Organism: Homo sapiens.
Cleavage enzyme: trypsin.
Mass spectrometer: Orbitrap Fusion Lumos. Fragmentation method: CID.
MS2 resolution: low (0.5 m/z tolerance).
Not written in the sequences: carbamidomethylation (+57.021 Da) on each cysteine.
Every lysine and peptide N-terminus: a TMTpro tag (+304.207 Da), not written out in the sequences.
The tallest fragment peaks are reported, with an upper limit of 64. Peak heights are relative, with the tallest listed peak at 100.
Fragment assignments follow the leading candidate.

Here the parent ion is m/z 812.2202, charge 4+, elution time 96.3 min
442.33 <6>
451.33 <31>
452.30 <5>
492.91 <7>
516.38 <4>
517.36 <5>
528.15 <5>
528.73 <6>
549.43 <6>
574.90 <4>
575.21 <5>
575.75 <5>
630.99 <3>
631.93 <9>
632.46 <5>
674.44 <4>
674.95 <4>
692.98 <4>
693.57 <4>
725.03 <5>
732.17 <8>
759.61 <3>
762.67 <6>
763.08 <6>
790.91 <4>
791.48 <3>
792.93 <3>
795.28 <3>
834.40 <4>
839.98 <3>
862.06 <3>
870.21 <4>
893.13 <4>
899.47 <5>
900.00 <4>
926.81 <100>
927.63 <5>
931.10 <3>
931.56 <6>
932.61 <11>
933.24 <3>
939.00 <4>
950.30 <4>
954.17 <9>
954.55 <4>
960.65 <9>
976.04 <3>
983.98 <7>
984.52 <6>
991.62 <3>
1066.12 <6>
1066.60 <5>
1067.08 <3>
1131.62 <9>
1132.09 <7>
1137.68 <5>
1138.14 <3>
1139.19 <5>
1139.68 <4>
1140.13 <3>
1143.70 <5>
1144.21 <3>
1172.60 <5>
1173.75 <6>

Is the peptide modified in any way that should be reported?
None to report.

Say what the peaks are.
y(1)+ +K	451.33
b(2)+ +LV	517.36
b(6)+	960.65
b(18)++	1131.62
a(6)+	932.61
y(1)+ M+1	452.30

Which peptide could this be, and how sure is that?
LVPNMTPEVVGEQVTSYLTKK
Reliability: very high, 99%